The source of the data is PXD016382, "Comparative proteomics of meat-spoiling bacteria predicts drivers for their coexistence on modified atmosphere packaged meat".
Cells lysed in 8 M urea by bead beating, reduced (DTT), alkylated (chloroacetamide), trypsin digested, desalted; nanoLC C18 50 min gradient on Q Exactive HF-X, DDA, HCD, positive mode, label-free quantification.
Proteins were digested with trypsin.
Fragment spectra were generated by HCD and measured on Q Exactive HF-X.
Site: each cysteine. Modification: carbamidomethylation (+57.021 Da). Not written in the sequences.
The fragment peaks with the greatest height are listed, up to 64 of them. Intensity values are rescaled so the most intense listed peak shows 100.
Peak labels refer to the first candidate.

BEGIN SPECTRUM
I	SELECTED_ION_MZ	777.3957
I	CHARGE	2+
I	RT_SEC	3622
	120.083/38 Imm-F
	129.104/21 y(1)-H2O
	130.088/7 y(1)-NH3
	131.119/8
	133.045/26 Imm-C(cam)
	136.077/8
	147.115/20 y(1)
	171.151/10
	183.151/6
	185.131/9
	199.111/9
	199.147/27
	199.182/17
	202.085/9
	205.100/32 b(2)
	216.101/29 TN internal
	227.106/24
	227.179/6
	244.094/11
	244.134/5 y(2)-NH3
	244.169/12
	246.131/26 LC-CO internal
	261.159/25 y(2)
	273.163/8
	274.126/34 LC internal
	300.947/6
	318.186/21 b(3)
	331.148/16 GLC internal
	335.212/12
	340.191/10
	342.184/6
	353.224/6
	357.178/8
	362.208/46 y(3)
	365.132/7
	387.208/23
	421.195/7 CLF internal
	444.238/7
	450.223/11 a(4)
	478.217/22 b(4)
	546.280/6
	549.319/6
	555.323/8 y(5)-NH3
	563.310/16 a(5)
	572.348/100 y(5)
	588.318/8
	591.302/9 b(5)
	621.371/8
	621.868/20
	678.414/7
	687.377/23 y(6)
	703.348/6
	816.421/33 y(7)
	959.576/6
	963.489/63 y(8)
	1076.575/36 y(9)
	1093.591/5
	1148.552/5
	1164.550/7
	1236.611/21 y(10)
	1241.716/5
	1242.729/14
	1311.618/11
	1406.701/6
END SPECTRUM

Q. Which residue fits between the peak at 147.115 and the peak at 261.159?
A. Gap of 114.044 observed, consistent with residue mass 114.043 for asparagine (N).

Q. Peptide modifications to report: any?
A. None.

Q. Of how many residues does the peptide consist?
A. Residue count: 13.

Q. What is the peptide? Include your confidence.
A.
- FGLCLFEDPITNK	99%